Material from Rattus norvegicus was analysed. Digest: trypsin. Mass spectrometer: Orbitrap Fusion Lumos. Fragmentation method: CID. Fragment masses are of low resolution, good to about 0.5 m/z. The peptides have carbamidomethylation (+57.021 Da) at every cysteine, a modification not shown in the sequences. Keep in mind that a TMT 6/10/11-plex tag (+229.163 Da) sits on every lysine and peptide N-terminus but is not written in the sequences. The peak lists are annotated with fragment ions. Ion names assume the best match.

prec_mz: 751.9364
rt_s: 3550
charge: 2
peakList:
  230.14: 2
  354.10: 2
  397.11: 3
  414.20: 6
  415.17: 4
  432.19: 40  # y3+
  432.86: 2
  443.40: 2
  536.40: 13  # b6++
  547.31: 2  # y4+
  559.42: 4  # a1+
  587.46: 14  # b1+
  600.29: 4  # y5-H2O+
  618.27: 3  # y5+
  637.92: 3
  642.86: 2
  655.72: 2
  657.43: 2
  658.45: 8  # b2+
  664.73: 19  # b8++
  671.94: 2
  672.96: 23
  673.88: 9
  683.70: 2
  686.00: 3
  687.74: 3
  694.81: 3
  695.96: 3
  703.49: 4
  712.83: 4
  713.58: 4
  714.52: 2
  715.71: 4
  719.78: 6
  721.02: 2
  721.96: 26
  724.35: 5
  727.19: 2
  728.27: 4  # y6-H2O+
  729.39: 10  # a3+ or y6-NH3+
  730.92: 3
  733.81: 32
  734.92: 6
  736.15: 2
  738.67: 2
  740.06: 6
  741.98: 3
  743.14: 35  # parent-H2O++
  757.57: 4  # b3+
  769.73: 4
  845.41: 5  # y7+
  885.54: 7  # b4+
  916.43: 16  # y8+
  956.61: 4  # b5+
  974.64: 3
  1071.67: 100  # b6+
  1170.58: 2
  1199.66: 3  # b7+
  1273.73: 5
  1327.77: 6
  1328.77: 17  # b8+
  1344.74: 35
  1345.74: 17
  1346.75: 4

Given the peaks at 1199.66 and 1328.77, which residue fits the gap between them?
Taking the difference yields 129.11, in agreement with glutamate (E), residue mass 129.04.

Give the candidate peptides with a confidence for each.
KAVQADQER (confidence 0.99)

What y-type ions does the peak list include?
y3, y4, y5, y7 and y8.

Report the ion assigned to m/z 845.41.
m/z 845.41 is due to y7+, that is, the last 7 residues (VQADQER), charge 1+.